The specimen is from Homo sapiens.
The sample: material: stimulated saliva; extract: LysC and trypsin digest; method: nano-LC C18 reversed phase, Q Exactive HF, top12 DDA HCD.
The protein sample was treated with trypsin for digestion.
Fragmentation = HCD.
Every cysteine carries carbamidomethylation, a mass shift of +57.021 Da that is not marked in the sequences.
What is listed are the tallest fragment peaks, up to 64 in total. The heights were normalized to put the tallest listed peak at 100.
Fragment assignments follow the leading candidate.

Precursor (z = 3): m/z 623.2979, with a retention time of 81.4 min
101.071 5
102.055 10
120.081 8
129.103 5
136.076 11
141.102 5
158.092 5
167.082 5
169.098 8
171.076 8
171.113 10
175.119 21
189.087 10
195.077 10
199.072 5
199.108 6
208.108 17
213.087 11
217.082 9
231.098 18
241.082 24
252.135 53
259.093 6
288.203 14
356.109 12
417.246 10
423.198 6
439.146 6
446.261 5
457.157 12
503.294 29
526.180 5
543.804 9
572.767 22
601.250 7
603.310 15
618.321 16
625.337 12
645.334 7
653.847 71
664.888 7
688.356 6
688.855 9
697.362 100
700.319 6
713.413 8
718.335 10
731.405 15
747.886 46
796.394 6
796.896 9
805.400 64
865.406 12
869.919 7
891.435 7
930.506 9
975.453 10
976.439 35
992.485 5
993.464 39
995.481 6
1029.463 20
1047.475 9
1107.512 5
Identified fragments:
* 175.119 = y1
* 503.294 = y4
* 618.321 = y5
* 731.405 = y6
* 930.506 = y8
* 543.804 = y9^2
* 625.337 = y10^2
* 653.847 = y11^2
* 697.362 = y12^2
* 747.886 = y13^2
* 805.400 = y14^2
* 869.919 = y15^2
* 259.093 = b2
* 158.092 = y1-17
* 645.334 = y11-17^2
* 688.356 = y12-18^2
* 688.855 = y12-17^2
* 796.394 = y14-18^2
* 241.082 = b2-18
* 356.109 = b3-18
* 457.157 = b4-18
* 102.055 = a1
* 231.098 = a2
* 171.076 = internal TS-18
* 189.087 = internal TS
* 199.072 = internal DT-18
* 217.082 = internal DT
* 101.071 = immonium Q
* 136.076 = immonium Y
* 796.896 = y14-18^2 isotope
Peptide candidates:
1. EEDTSGYRAQIDNLTR - confident, 99%
Modifications: none | Calculated mass: 1866.8708 Da | Precursor mass error: +0.6 ppm | From protein: Desmoplakin (DSP, P15924) | Residues: 1385-1400 | Organism: Homo sapiens | Order taken from the database: A9-Q10, N13-T15